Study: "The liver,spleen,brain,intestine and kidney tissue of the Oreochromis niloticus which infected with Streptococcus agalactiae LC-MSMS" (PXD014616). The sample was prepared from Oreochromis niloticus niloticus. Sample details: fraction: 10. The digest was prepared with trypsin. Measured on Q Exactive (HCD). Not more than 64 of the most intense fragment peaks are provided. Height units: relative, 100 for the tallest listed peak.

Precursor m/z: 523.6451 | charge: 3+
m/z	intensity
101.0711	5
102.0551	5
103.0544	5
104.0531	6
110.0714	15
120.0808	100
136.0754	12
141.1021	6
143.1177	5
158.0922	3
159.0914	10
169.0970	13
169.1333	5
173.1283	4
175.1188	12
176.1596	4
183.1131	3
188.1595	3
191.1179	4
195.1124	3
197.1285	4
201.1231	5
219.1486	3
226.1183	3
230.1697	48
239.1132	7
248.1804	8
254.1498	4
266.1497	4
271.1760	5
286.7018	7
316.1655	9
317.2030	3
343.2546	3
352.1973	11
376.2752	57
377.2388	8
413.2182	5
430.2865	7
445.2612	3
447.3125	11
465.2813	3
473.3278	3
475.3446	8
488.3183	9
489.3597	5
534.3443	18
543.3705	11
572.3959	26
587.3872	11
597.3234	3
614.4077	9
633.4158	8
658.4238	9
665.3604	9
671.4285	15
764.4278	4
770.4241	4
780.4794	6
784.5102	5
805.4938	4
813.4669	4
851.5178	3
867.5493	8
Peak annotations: 175.1188 (y(1) +R), 488.3183 (y(4) +SLL), 587.3872 (y(5) +V), 658.4238 (y(6) +A), 805.4938 (y(7) +F), 239.1132 (b(2) +TH), 352.1973 (b(3) +L), 465.2813 (b(4) +L), 665.3604 (b(6) +AE), 764.4278 (b(7) +V), 158.0922 (y(1)-NH3), 271.1760 (y(2)-NH3), 102.0551 (imm(E)), 110.0714 (imm(H)), 120.0808 (imm(F))
Call: THLLAEVFAVSLLR (prob. 99%)
Molecular formula: C73H121N19O19; Calculated mass: 1567.9086 Da; Error: +3.1 ppm; Cleavages seen: 9 of 13; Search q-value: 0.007; Measured neutral mass: 1567.913 Da; Residues the ladder does not order: T1-H2, A5-E6, S11-L13